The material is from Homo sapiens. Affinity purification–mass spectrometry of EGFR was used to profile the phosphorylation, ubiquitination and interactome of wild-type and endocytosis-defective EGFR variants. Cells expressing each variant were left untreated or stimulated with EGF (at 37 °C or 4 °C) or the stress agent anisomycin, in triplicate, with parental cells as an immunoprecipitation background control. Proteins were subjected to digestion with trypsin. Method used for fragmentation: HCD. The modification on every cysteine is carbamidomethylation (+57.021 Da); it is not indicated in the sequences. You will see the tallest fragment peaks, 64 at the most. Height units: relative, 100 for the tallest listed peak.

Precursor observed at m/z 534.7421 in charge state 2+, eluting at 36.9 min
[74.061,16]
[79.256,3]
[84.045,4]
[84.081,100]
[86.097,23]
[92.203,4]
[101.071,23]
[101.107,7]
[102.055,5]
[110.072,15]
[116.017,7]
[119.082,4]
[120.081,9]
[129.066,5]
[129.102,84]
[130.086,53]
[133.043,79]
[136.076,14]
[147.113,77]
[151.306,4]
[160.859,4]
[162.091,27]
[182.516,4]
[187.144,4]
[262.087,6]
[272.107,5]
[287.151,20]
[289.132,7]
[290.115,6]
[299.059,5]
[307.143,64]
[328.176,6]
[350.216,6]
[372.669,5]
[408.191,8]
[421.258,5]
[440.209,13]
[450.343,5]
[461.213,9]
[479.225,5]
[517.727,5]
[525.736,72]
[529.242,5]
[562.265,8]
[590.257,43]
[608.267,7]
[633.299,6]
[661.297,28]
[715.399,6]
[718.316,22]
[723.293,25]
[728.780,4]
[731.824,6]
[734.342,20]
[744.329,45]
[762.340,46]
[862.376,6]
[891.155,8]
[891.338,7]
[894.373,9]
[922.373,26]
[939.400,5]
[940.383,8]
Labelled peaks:
mz,ion
147.11,y(1) +K
307.14,y(2) +C
408.19,y(3) +T
479.23,y(4) +A
608.27,y(5) +E
723.29,y(6) +D
440.21,y(7)²⁺ +R
461.21,b(3) +[Acetyl]-FRD
590.26,b(4) +E
661.30,b(5) +A
762.34,b(6) +T
922.37,b(7) +C
129.10,y(1)-H2O
130.09,y(1)-NH3
289.13,y(2)-H2O
290.12,y(2)-NH3
862.38,y(7)-NH3
328.18,b(2)-H2O
744.33,b(6)-H2O
372.67,b(6)-H2O²⁺
162.09,a(1)
562.27,a(4)
633.30,a(5)
734.34,a(6)
894.37,a(7)
525.74,precursor-H2O²⁺
262.09,internal-TC
74.06,T immonium
84.05,E-H2O immonium
84.08,K-NH3 immonium
101.11,K immonium
102.06,E immonium
120.08,F immonium
133.04,C(cam) immonium
Suggested sequence: [Acetyl]-FRDEATCK
How sure: very high, 99%
Chemical formula: C44H69N13O16S; Calculated monoisotopic mass: 1067.4706 Da; Error: -0.9 ppm; Matched intensity: 80%; Bonds covered: 7 of 7; From protein: Epidermal growth factor receptor (EGFR, P00533); Protein's organism: Homo sapiens; Order not fixed by the main ion series: none